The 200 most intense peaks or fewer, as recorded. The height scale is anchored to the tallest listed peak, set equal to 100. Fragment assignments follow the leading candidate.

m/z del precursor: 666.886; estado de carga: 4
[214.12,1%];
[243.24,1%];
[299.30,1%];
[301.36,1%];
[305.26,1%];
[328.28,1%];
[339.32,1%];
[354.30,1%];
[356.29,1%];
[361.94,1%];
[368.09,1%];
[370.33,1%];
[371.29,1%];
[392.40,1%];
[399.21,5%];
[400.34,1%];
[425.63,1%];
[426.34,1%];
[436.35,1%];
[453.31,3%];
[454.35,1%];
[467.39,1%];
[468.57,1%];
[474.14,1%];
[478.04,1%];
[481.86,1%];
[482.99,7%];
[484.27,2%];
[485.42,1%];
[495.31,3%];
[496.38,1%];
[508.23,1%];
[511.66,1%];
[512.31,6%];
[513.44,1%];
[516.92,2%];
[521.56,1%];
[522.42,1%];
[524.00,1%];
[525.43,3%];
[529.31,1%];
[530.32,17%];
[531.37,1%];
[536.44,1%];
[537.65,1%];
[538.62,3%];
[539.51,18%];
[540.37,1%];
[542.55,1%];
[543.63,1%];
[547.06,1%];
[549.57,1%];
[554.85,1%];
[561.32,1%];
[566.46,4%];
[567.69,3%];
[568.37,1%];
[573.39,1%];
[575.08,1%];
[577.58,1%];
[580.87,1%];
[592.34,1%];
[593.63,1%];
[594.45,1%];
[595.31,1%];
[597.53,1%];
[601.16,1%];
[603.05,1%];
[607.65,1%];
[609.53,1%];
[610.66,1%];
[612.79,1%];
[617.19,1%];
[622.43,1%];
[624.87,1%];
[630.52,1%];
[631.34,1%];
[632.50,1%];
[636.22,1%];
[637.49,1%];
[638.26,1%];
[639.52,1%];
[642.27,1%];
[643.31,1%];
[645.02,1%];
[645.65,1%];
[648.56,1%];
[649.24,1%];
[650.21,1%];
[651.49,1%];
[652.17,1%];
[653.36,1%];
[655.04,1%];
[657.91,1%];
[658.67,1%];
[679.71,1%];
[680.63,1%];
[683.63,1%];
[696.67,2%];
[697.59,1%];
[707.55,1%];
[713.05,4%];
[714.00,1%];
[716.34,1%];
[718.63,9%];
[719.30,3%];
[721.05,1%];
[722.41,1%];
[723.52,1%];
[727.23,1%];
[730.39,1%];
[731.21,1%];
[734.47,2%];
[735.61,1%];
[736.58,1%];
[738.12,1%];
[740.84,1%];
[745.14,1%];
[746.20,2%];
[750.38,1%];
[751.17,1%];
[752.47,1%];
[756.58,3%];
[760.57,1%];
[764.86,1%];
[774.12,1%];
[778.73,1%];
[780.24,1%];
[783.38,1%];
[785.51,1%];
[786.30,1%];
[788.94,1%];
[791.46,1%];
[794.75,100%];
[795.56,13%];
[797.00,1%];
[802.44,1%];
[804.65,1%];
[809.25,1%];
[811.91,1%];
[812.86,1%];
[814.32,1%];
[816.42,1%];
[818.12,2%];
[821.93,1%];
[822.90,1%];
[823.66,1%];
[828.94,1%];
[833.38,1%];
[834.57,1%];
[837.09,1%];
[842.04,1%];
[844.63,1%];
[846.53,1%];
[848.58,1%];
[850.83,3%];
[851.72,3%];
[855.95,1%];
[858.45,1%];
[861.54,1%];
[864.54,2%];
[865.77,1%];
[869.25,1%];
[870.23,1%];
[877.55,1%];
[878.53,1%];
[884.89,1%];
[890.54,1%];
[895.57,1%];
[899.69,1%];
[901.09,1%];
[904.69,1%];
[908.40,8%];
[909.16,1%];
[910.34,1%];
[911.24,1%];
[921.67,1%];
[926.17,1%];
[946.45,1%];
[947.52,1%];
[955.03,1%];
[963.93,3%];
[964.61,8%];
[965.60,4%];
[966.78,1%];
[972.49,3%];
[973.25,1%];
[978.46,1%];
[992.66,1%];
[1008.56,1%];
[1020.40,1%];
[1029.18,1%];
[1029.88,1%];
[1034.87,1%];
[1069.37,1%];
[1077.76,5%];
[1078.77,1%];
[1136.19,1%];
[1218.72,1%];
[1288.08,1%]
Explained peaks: 399.21 = b4+ | 400.34 = b4+ 13C | 482.99 = b9++ | 495.31 = b5-NH3+ | 496.38 = b5-NH3+ 13C | 512.31 = b5+ | 513.44 = b5+ 13C | 525.43 = y5-NH3+ | 530.32 = y15+++ | 539.51 = b10++ | 696.67 = y13++ | 718.63 = y20+++ | 794.75 = y15++ | 908.40 = y17++ | 964.61 = b9+ | 965.60 = b9+ 13C | 972.49 = y18++ | 1077.76 = b10+ | 1078.77 = b10+ 13C
Possible identities:
  [+57.0215]-VGNALPLQNIPVGTVVHNIELKPGK, probability 0.35
  other, probability 0.65
Neutral mass: 2663.515 Da

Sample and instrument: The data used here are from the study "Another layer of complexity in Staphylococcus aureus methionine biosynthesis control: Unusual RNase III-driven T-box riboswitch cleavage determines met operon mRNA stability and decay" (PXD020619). Taxonomy: Staphylococcus aureus subsp. aureus str. Newman. Recorded for this sample: strain: Newman; material: cells; medium: chemically defined medium without methionine; treatment: methionine addition after methionine deprivation; dose: 10 mM methionine; time: 60 min after methionine addition; method: Orbitrap Elite, label-free. The proteins had been digested by trypsin. MS2 fragmentation method: CID. Fragment tolerance: 0.5 m/z.